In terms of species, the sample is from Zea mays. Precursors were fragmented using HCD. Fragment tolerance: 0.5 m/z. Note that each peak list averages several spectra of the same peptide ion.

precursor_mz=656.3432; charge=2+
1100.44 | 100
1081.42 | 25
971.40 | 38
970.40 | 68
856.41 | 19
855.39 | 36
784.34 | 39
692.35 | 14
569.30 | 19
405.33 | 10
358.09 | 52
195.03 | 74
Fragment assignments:
784.34,y8
855.39,y9
970.40,y10
1081.42,y11-18
195.03,b2-18
856.41,y9 13C
971.40,y10 13C
Potential peptides:
1. VIEDAESGPAPVK - highly likely
PTMs: none | Molecular formula: C57H94N14O21 | Calculated mass: 1310.6718 Da | Cleavages seen: 3 of 12 | Residues whose order the peaks leave open: V1-E3, E6-K13